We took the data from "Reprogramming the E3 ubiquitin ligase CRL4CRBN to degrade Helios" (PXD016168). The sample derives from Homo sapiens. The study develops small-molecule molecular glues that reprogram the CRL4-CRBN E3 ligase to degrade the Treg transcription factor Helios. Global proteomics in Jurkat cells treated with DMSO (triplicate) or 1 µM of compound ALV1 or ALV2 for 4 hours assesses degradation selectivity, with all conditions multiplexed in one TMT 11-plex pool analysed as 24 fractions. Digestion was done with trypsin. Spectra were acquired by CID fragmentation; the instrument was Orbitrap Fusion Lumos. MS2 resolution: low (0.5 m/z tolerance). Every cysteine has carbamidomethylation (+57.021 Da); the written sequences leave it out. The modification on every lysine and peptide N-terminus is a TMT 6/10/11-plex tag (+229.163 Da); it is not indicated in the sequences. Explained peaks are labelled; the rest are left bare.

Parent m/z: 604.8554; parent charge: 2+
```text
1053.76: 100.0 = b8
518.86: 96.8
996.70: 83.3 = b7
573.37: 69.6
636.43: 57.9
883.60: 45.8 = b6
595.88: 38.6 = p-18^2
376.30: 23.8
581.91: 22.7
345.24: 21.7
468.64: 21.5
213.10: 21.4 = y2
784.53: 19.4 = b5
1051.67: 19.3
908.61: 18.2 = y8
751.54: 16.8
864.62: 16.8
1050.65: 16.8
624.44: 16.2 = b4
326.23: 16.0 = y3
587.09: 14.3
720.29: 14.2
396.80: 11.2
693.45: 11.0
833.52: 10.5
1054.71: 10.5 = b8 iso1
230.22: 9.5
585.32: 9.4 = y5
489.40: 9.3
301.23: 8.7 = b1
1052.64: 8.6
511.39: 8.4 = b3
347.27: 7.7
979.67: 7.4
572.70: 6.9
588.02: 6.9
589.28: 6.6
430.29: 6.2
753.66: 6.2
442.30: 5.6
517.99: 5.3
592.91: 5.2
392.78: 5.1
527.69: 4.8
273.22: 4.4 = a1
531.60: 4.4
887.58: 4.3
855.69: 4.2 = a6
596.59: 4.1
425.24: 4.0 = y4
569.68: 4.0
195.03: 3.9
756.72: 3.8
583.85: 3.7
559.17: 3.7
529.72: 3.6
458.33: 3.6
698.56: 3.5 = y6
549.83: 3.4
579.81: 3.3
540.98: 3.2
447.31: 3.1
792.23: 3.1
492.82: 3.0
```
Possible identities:
  APIICVLGH	0.99
Elemental formula: C52[13C]4H94N13[15N]O13S; Monoisotopic mass: 1207.6950 Da; Intensity explained: 41%; Bonds covered: 7 of 8; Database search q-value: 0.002; Protein match: Eukaryotic translation initiation factor 5B (EIF5B, O60841); Species: Homo sapiens; Precursor neutral mass: 1207.696 Da; Order not shown by the fragments: P2-I3